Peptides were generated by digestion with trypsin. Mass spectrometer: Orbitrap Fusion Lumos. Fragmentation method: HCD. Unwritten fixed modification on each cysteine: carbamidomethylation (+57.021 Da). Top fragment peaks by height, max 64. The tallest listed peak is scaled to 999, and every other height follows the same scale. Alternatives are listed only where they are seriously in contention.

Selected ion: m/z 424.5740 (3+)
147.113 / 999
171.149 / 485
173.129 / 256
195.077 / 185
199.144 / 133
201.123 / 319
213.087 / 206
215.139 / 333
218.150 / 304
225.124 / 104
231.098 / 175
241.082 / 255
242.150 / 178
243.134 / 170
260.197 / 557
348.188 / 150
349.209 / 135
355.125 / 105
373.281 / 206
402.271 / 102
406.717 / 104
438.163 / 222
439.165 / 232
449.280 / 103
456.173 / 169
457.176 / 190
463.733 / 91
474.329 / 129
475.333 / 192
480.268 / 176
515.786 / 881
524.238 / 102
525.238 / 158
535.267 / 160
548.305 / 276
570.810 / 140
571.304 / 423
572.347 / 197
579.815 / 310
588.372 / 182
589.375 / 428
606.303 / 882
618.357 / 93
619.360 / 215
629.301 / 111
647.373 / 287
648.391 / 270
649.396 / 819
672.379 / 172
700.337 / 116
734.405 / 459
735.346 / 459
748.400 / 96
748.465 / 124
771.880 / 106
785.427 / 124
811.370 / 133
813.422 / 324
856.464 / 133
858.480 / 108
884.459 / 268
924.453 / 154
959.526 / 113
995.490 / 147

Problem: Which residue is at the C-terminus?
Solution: Lysine (K)

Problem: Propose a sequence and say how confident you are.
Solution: LQATNARDALAK (confidence 0.99)

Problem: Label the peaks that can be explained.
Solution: 147.113 = y1 +K; 218.150 = y2 +A; 402.271 = y4 +AL; 858.480 = y8; 959.526 = y9 +T; 480.268 = y9(2+); 515.786 = y10(2+) +A; 579.815 = y11(2+) +Q; 242.150 = b2 +LQ; 201.123 = y2-NH3; 570.810 = y11-H2O(2+); 571.304 = y11-NH3(2+); 225.124 = b2-NH3; 924.453 = b9-NH3

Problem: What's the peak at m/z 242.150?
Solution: The ion at m/z 242.150 is b2, corresponding to the first 2 residues (LQ), charge 1+.

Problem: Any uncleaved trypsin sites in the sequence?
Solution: 1 missed, following R7.